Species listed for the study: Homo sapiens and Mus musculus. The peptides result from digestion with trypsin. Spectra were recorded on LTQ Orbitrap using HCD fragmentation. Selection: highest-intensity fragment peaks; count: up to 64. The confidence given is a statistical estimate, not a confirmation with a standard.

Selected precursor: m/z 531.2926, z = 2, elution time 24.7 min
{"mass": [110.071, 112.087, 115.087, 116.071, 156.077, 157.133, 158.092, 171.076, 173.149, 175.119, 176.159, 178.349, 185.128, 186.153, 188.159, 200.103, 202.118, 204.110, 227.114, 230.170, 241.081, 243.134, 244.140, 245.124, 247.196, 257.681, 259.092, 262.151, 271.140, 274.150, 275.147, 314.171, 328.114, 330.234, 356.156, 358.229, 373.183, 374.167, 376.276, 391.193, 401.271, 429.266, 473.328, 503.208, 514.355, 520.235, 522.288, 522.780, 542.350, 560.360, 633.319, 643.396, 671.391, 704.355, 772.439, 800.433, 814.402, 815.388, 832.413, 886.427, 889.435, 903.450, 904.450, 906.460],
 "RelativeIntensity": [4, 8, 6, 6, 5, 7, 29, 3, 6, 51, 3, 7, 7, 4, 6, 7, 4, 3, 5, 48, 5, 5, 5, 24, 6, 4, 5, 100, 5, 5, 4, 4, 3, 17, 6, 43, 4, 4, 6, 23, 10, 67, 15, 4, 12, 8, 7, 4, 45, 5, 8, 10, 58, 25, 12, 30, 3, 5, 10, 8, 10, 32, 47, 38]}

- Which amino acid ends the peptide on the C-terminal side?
  That is arginine (R).

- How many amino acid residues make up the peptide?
  Its length is 7 residues.

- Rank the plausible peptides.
  [TMT6plex]-QAIEESR (90%) or [TMT6plex]-QALEESR (10%)

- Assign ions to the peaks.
  112.087: R-17 immonium, 157.133: int. AI-28, 158.092: y1-17, 175.119: y1, 185.128: int. AI, 230.170: tag ion, 241.081: int. EE-18, 243.134: int. IE, 244.140: y2-18, 245.124: y2-17, 259.092: int. EE, 262.151: y2, 314.171: int. AIE, 330.234: a1, 358.229: b1, 373.183: y3-18, 374.167: y3-17, 391.193: y3, 401.271: a2, 429.266: b2, 503.208: y4-17, 514.355: a3, 520.235: y4, 522.288: precursor-18^2, 522.780: precursor-17^2, 542.350: b3, 633.319: y5, 643.396: a4, 671.391: b4, 704.355: y6, 772.439: a5, 800.433: b5